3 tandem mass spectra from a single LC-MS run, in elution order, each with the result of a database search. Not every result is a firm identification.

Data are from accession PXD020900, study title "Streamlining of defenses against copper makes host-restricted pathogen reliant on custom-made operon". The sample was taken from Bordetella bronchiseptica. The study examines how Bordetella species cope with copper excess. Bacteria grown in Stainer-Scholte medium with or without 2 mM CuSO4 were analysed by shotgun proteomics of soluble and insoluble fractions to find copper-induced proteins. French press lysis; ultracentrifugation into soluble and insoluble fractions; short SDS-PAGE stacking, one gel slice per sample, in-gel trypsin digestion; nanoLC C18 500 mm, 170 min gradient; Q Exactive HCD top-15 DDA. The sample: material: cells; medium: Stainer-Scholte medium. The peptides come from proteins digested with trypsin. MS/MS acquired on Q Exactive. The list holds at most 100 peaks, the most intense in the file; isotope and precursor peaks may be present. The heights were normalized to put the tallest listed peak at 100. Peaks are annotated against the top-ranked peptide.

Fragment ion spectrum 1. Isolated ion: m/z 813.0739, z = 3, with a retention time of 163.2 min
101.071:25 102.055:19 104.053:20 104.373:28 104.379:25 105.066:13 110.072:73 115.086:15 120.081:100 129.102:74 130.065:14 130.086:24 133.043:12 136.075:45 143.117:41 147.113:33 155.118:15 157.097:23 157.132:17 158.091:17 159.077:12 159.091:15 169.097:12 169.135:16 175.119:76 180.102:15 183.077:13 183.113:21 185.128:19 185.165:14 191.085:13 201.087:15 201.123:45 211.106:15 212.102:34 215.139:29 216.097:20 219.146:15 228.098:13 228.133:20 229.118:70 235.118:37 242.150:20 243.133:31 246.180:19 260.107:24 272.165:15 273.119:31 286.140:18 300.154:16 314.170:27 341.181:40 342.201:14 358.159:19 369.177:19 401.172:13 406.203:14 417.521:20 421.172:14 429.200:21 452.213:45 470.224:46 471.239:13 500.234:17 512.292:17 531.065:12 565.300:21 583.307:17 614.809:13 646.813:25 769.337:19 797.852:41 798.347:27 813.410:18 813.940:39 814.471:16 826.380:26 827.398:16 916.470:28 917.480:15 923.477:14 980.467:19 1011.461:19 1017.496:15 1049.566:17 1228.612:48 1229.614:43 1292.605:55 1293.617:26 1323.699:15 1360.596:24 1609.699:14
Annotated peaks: [(101.071, "Imm-Q"), (102.055, "Imm-E"), (104.053, "Imm-M"), (110.072, "Imm-H"), (120.081, "Imm-F"), (158.091, "y1-NH3"), (175.119, "y1"), (201.123, "a2"), (211.106, "b2-H2O"), (229.118, "b2"), (273.119, "internal SQG"), (314.170, "internal IEA"), (342.201, "b3"), (358.159, "internal DIE"), (471.239, "b4"), (512.292, "y4"), (614.809, "y11-CH4SO++"), (646.813, "y11++"), (916.470, "y8-CH4SO"), (917.480, "y8-CH4SO iso1"), (980.467, "y8"), (1228.612, "y11-CH4SO"), (1229.614, "y11-CH4SO iso1"), (1292.605, "y11"), (1293.617, "y11 iso1")]
Best candidate: LDIEAAFSQGLPNTPM[+15.9949]SHSHIR
Confidence: leaning
Precursor neutral mass: 2436.200 Da

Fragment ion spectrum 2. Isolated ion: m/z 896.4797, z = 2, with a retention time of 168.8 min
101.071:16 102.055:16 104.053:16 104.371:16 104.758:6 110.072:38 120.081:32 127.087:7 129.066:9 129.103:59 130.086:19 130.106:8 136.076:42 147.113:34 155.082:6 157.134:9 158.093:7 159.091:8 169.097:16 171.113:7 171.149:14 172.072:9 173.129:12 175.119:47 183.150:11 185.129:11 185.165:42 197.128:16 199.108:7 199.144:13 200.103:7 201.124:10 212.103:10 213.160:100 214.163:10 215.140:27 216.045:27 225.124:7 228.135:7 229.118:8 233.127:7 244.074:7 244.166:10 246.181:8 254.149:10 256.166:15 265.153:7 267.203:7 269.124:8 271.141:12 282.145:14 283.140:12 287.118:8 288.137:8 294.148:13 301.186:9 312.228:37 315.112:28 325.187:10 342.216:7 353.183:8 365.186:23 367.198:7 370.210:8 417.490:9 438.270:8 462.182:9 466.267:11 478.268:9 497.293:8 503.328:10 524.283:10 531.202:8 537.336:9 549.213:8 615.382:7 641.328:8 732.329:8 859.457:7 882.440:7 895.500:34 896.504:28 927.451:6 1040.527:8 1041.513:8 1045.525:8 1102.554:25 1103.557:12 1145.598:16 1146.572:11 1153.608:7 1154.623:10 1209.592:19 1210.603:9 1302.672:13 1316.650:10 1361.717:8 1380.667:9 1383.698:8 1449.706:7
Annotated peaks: no ion series assigned
Best candidate: not identified
Precursor neutral mass: 1790.945 Da

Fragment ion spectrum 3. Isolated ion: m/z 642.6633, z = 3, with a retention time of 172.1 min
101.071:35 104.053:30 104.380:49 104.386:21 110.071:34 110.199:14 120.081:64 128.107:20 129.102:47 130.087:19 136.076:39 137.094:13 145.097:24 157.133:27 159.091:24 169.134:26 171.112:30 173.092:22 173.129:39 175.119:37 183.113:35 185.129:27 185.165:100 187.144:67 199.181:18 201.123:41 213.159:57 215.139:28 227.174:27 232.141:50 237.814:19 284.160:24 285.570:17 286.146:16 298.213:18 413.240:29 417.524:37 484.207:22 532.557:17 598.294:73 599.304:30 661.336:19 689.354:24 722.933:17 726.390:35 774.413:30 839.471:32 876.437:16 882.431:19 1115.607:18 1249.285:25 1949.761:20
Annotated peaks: no ion series assigned
Best candidate: no peptide assigned
Precursor neutral mass: 1924.968 Da